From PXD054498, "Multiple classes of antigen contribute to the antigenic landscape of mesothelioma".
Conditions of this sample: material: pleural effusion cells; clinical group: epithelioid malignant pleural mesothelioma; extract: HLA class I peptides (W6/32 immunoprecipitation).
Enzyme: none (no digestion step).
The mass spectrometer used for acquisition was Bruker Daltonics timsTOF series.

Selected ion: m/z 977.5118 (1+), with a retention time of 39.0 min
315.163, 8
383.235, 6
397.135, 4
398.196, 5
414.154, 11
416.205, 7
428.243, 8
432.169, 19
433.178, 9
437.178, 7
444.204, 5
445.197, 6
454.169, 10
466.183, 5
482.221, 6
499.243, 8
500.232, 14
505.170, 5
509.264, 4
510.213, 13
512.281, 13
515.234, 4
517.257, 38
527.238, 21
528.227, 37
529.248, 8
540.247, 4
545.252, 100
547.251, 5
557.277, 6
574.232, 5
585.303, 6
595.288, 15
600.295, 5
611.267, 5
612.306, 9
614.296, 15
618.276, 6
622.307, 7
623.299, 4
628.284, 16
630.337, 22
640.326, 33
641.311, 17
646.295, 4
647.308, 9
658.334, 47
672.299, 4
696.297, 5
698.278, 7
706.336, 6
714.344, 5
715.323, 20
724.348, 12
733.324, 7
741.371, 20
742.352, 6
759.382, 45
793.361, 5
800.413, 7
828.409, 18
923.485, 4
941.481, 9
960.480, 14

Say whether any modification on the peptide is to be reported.
No, nothing to report.

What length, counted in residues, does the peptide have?
A total of 9 residues.

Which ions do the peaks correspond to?
432.169 → b4+
545.252 → b5+
658.334 → b6+
759.382 → b7+
414.154 → b4-H2O+
527.238 → b5-H2O+
528.227 → b5-NH3+
640.326 → b6-H2O+
641.311 → b6-NH3+
741.371 → b7-H2O+
742.352 → b7-NH3+
828.409 → b8-H2O+
517.257 → a5+
630.337 → a6+
960.480 → precursor-NH3+
315.163 → internal-SNL
444.204 → internal-ESNL
433.178 → b4+ iso1

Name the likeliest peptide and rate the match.
TESNLITSL
Match confidence: 99%

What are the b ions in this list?
b4, b5, b6 and b7.